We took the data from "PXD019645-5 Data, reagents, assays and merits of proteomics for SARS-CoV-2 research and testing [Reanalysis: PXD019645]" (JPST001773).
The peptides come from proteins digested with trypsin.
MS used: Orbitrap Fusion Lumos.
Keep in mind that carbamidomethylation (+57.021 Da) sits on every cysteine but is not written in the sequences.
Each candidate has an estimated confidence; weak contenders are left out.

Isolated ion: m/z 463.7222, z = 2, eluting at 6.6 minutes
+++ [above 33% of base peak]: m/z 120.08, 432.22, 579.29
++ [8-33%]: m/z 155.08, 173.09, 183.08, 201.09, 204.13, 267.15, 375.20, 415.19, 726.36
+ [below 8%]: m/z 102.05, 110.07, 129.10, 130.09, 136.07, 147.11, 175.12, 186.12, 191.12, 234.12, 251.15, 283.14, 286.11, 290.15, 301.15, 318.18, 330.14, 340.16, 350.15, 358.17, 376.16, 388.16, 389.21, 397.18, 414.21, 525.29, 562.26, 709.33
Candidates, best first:
1) EAFFGGNGK 99%
Modifications: none; Elemental formula: C42H59N11O13; Precursor error: +0.5 ppm; Cleavages seen: 7 of 8; Measured neutral mass: 925.430 Da
Peak assignments: 102.05 a1, 120.08 imm F, 129.10 y1-H2O, 130.09 y1-NH3, 147.11 y1, 173.09 a2, 183.08 b2-H2O, 186.12 y2-H2O, 201.09 b2, 204.13 y2, 286.11 GGNG internal, 290.15 y6++, 301.15 y3-NH3, 318.18 y3, 330.14 b3-H2O, 358.17 y4-NH3, 375.20 y4, 376.16 FGGN internal, 415.19 y5-NH3, 432.22 y5, 562.26 y6-NH3, 579.29 y6, 709.33 y7-NH3, 726.36 y7